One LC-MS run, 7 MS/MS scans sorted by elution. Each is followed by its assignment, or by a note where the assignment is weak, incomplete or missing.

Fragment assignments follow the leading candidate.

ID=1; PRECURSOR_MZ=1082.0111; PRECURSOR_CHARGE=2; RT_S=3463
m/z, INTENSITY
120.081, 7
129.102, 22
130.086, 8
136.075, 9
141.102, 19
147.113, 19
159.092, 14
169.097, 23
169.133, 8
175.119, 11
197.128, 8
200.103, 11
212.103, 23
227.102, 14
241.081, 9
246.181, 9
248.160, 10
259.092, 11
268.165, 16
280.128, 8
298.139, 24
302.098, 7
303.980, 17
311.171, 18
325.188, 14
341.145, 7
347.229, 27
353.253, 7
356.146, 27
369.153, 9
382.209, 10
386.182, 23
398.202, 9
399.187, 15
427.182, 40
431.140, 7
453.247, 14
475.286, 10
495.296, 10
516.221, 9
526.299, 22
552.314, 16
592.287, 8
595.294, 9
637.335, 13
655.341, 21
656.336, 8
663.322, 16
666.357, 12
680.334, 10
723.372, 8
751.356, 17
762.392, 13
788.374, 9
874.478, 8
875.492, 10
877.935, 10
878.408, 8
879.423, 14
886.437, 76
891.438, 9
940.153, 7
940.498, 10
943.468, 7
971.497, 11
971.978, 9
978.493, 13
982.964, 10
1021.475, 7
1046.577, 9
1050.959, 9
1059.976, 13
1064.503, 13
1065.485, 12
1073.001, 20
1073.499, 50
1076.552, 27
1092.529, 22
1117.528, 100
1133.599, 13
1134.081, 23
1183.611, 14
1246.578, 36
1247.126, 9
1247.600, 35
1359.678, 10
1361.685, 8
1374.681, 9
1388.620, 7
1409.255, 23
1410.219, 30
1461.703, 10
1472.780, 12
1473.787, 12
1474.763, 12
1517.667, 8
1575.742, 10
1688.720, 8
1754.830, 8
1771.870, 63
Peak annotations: [(147.113, "y1"), (246.181, "y2"), (347.229, "y3"), (475.286, "y4"), (1388.620, "y11"), (1517.667, "y12"), (200.103, "b2"), (386.182, "b3"), (1688.720, "b13"), (129.102, "y1-H2O"), (130.086, "y1-NH3"), (369.153, "b3-NH3"), (516.221, "b4-NH3"), (1073.001, "precursor-H2O++"), (1073.499, "precursor-NH3++"), (120.081, "immonium F"), (136.075, "immonium Y"), (159.092, "immonium W")]
Match: QAWFIENEEQEYVQTVK with a sodium ion in place of a proton (+21.982 Da) (unlocalised), 75%; or none of these, 25%

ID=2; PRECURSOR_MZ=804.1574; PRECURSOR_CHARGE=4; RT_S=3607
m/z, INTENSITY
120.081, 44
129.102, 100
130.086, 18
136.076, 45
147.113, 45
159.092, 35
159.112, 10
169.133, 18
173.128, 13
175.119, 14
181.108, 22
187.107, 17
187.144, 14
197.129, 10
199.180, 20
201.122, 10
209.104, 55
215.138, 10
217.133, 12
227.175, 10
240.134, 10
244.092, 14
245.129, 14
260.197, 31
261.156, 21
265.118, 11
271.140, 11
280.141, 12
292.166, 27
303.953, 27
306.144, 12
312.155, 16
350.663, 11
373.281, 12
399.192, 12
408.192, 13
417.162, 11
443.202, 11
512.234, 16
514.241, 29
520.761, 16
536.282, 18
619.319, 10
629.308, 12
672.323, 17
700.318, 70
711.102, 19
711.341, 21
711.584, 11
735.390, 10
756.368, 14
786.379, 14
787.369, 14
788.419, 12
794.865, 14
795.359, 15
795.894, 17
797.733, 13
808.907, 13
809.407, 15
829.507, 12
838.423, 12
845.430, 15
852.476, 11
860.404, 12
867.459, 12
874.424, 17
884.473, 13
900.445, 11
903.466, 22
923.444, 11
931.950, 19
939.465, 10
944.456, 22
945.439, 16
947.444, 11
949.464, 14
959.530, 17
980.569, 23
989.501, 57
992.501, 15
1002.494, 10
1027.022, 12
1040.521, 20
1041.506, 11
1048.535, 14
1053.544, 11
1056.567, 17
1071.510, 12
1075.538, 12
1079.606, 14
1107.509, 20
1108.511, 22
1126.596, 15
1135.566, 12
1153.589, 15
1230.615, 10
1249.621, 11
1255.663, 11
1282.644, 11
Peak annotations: [(147.113, "y1"), (260.197, "y2"), (373.281, "y3"), (187.144, "y3++"), (788.419, "y6"), (903.466, "y7"), (1040.521, "y8"), (520.761, "y8++"), (1153.589, "y9"), (1282.644, "y10"), (989.501, "y17++"), (1053.544, "y18++"), (838.423, "y21+++"), (900.445, "y22+++"), (209.104, "b2"), (280.141, "b3"), (443.202, "b4"), (514.241, "b5"), (700.318, "b6"), (350.663, "b6++"), (399.192, "b7++"), (944.456, "b8"), (1107.509, "b9"), (809.407, "b14++"), (947.444, "b24+++"), (129.102, "y1-H2O"), (130.086, "y1-NH3"), (181.108, "a2"), (672.323, "a6"), (169.133, "internal-PV-CO"), (197.129, "internal-PV"), (199.180, "internal-II-CO"), (217.133, "internal-PF-CO"), (227.175, "internal-II"), (245.129, "internal-PF"), (292.166, "internal-YK"), (306.144, "internal-AAY"), (312.155, "internal-PVD"), (408.192, "internal-PFY"), (512.234, "internal-PVDAE"), (536.282, "internal-PFYK"), (120.081, "immonium F"), (136.076, "immonium Y"), (159.092, "immonium W"), (1108.511, "b9 M+1")]
Match: HAAYAWPFYKPVDAEALELHDYHDIIK selected as M+1, 99%
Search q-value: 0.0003 | Protein: Bromodomain-containing protein 3 (BRD3, Q15059) | Protein's organism: Homo sapiens | Residues whose order the peaks leave open: H1-A2, P11-A14, E15-L17, Y22-D24

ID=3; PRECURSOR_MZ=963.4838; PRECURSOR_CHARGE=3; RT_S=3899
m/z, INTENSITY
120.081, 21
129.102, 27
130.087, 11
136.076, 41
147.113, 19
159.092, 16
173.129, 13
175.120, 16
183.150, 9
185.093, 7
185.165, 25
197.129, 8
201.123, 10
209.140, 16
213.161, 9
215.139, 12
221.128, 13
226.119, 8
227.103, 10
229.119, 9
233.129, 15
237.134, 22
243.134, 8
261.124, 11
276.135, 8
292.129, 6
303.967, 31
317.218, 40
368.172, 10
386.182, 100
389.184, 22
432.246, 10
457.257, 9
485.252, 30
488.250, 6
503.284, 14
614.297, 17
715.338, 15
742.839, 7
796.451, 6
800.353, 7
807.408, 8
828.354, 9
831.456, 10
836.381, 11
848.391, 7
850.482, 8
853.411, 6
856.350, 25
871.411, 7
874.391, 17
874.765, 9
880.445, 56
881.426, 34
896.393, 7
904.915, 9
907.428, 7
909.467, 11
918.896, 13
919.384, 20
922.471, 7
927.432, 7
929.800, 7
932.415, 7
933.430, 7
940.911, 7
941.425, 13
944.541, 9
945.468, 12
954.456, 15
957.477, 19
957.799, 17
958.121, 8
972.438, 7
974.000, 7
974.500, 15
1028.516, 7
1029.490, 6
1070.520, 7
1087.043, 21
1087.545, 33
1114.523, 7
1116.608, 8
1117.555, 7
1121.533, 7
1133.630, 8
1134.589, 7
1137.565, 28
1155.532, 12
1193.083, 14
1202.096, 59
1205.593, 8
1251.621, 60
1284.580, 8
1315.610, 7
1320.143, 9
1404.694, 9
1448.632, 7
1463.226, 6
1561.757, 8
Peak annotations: [(147.113, "y1"), (317.218, "y3"), (432.246, "y4"), (503.284, "y5"), (831.456, "y8"), (944.541, "y9"), (1116.608, "y11"), (909.467, "y16++"), (974.000, "y17++"), (1087.043, "y19++"), (1137.565, "y20++"), (1202.096, "y21++"), (1251.621, "y22++"), (1320.143, "y23++"), (386.182, "b3"), (485.252, "b4"), (243.134, "b4++"), (614.297, "b5"), (715.338, "b6"), (941.425, "b8"), (742.839, "b12++"), (972.438, "b16++"), (1193.083, "b20++"), (129.102, "y1-H2O"), (130.087, "y1-NH3"), (368.172, "b3-H2O"), (221.128, "a2"), (457.257, "a4"), (957.477, "precursor-NH3+++"), (173.129, "internal-TV-CO"), (201.123, "internal-TV"), (209.140, "internal-HV-CO"), (227.103, "internal-PE"), (229.119, "internal-VE"), (237.134, "internal-HV"), (389.184, "internal-WTT"), (120.081, "immonium F"), (159.092, "immonium W"), (974.500, "y17++ M+1"), (1087.545, "y19++ M+1")]
Match: TFHVETPEEREEWTTAIQTVADGLK selected as M+1, 99%
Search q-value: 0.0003 | Protein: RAC-alpha serine/threonine-protein kinase (AKT1, P31749) | Protein's organism: Homo sapiens | Residues whose order the peaks leave open: T1-F2, P7-E8, R10-E12, W13-T14, T15-A16, Q18-V20, G23-L24

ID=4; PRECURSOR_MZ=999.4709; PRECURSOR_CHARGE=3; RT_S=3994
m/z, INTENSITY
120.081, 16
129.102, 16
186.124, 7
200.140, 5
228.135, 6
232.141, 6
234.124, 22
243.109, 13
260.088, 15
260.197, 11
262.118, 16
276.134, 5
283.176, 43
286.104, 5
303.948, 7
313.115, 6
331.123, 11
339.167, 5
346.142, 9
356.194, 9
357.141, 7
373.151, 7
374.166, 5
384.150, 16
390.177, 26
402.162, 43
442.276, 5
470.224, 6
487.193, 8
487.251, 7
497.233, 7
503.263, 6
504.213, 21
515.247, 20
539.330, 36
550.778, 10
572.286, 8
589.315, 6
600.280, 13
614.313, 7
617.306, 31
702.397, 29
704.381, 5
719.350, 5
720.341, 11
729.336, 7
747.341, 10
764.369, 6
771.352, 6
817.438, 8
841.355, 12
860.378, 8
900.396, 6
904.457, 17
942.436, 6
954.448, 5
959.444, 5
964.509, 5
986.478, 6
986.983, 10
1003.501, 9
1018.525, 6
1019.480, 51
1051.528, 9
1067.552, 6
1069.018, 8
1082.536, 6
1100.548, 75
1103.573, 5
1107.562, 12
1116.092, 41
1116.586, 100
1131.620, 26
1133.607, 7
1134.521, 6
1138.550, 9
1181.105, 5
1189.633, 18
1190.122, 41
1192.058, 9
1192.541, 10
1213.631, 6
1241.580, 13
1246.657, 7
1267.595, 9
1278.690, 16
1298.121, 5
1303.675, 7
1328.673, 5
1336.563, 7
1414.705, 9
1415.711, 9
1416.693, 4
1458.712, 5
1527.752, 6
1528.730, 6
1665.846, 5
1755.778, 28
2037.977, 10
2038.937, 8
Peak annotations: none
Match: none found

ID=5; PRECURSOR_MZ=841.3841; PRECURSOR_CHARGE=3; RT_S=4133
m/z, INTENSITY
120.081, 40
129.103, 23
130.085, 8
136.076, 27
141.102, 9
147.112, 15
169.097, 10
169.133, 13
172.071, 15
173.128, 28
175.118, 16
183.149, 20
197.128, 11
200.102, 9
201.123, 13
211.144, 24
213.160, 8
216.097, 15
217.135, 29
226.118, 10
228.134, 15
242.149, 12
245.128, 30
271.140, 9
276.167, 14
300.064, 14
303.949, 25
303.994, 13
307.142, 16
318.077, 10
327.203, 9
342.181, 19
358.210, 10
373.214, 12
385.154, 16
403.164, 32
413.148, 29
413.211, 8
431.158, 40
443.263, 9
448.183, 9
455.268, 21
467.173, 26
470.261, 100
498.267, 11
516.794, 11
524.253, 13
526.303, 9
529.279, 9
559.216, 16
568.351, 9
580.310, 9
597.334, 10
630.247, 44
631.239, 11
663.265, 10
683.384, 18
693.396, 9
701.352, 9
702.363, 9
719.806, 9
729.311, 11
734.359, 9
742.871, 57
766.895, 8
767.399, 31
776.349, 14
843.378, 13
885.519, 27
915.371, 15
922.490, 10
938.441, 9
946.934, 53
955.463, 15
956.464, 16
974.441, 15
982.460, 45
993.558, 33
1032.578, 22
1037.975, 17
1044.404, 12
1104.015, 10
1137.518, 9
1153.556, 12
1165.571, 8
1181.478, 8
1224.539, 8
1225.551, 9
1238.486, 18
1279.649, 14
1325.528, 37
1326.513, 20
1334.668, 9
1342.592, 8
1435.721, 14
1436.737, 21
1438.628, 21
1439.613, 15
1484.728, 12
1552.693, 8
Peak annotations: [(147.112, "y1"), (307.142, "y2"), (467.173, "y3"), (729.311, "y5"), (915.371, "y7"), (1044.404, "y8"), (1181.478, "y9"), (1238.486, "y10"), (1325.528, "y11"), (663.265, "y11++"), (1438.628, "y12"), (719.806, "y12++"), (776.349, "y13++"), (982.460, "y17++"), (318.077, "b3"), (431.158, "b4"), (559.216, "b5"), (630.247, "b6"), (946.934, "b18++"), (129.103, "y1-H2O"), (130.085, "y1-NH3"), (1037.975, "y18-NH3++"), (1137.518, "y20-H2O++"), (300.064, "b3-H2O"), (413.148, "b4-H2O"), (938.441, "b18-NH3++"), (403.164, "a4"), (342.181, "internal-PIM"), (455.268, "internal-PIML"), (568.351, "internal-PIMLL"), (136.076, "immonium Y")]
Match: C(pyrocam)SSLQAPIMLLSGHEGEVYC(cam)C(cam)K, 70%; or none of these, 30%

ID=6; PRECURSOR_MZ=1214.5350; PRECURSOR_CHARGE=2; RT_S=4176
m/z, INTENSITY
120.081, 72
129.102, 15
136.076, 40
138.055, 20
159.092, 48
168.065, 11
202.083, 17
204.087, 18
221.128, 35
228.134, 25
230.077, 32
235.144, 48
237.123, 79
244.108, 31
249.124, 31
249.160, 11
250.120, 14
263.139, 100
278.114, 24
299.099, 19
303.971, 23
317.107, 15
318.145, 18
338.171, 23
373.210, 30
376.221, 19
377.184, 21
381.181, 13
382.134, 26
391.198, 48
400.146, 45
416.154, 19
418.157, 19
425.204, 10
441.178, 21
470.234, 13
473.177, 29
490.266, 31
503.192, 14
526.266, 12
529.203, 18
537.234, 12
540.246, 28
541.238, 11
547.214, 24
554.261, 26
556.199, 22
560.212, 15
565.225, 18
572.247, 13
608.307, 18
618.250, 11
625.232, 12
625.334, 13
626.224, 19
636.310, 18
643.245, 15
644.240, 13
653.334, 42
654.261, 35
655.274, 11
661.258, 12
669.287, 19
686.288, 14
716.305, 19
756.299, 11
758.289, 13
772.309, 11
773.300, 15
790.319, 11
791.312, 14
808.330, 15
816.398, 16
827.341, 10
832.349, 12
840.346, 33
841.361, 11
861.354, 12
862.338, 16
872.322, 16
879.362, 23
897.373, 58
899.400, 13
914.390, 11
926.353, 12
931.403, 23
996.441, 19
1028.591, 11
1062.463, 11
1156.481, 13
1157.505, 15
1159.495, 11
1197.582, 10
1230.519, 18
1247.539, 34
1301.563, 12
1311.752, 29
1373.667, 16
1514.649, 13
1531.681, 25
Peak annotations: [(237.123, "y2"), (338.171, "y3"), (425.204, "y4"), (654.261, "y6"), (840.346, "y7"), (897.373, "y8"), (996.441, "y9"), (263.139, "b2"), (376.221, "b3"), (490.266, "b4"), (653.334, "b5"), (816.398, "b6"), (931.403, "b7"), (1062.463, "b8"), (1247.539, "b10"), (1531.681, "b13"), (879.362, "y8-H2O"), (636.310, "b5-NH3"), (914.390, "b7-NH3"), (1159.495, "b9-NH3"), (1230.519, "b10-NH3"), (1301.563, "b11-NH3"), (1514.649, "b13-NH3"), (235.144, "a2"), (625.334, "a5"), (299.099, "internal-N(deam)NS-H2O"), (317.107, "internal-N(deam)NS"), (391.198, "internal-YIN"), (416.154, "internal-WN(deam)N"), (418.157, "internal-N(deam)NST"), (441.178, "internal-NYY"), (473.177, "internal-GWN(deam)N"), (554.261, "internal-YINY"), (556.199, "internal-NYYD"), (120.081, "immonium F"), (136.076, "immonium Y"), (159.092, "immonium W")]
Match: VYINYYDMNAANVGWN(deam)NSTFA, 60%; or VYINYYDMNAANVGWNN(deam)STFA, 40%
Localization is not certain.
Protein: Macrophage migration inhibitory factor (MIF, P14174) | Protein's organism: Homo sapiens

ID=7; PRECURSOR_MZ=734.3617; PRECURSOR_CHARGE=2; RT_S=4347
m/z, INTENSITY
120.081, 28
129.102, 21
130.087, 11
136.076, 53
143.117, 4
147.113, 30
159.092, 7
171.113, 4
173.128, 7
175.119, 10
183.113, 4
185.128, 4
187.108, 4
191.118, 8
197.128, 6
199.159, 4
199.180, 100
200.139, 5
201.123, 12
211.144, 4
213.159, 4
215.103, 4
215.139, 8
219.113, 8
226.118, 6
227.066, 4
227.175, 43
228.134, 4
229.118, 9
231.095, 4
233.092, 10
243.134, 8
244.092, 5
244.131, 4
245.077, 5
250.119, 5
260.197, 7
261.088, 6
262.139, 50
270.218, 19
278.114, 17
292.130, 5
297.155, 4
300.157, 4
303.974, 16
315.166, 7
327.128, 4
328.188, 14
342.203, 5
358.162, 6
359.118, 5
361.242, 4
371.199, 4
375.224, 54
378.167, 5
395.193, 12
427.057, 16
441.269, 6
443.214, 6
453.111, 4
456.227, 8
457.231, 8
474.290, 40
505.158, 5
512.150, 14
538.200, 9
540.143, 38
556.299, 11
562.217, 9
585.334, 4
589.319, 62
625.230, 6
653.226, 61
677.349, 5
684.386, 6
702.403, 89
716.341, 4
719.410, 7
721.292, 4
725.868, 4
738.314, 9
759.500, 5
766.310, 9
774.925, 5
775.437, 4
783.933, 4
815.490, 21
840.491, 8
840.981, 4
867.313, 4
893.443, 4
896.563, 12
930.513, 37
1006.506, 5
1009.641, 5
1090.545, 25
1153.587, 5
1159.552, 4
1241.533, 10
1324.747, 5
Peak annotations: [(147.113, "y1"), (262.139, "y2"), (375.224, "y3"), (474.290, "y4"), (589.319, "y5"), (702.403, "y6"), (815.490, "y7"), (930.513, "y8"), (1090.545, "y9"), (1241.533, "y10"), (227.175, "b2"), (378.167, "b3"), (538.200, "b4"), (653.226, "b5"), (766.310, "b6"), (129.102, "y1-H2O"), (130.087, "y1-NH3"), (244.131, "y2-H2O"), (684.386, "y6-H2O"), (199.180, "a2"), (625.230, "a5"), (738.314, "a6"), (187.108, "internal-DV-CO"), (201.123, "internal-DI-CO"), (213.159, "internal-VL"), (215.103, "internal-DV"), (229.118, "internal-DI"), (328.188, "internal-LDV"), (342.203, "internal-DIL"), (427.057, "internal-C(triox)C(cam)D"), (441.269, "internal-ILDV"), (443.214, "internal-DVLD"), (457.231, "internal-DILD"), (540.143, "internal-IC(triox)C(cam)D")]
Match: LIC(triox)C(cam)DILDVLDK, 90%
Error: +6.2 ppm | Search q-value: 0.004 | Protein: 14-3-3 protein epsilon (YWHAE, P62258) | Protein's organism: Homo sapiens | Residues whose order the peaks leave open: none

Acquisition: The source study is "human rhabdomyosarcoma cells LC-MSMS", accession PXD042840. Organism(s): Homo sapiens. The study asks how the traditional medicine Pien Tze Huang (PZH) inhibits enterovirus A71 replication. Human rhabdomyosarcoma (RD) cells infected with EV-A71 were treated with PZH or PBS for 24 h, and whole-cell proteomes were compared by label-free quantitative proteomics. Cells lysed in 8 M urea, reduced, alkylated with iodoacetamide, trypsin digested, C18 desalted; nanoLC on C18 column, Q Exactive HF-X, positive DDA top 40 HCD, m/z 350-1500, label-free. The sample: run type: blank. The protease used was trypsin. MS2 fragmentation method: HCD.